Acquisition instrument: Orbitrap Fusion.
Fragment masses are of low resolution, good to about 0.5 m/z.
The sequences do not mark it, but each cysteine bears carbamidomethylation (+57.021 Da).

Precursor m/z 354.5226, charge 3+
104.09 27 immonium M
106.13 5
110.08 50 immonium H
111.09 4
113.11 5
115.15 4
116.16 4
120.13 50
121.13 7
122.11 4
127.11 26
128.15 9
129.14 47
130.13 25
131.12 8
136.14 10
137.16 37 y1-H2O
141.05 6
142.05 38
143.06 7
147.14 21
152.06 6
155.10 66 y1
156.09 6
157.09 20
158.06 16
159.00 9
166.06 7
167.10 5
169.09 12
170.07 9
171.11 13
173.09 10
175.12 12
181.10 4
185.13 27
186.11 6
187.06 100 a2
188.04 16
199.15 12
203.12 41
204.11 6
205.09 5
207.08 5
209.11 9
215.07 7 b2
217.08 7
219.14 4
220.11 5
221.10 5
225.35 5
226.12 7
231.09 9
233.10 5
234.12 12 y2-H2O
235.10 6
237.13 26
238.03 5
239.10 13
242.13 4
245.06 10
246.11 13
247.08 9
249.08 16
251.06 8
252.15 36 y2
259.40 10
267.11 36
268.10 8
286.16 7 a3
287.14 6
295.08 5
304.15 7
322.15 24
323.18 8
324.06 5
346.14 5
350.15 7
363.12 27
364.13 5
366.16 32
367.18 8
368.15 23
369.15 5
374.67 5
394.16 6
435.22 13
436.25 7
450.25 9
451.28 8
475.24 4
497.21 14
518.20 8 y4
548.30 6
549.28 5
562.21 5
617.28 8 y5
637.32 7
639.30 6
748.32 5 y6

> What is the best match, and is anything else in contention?
DVVMVHEPK[Label:13C(6)15N(2)] (almost certain)

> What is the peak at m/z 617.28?
m/z 617.28 corresponds to y5, i.e. the last 5 residues (VHEPK), charge 1+.

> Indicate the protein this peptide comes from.
Kinesin-like protein KIF2A (KIF2A, O00139), residues 252 to 260.

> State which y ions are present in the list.
y1, y2, y4, y5 and y6.

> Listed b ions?
b2.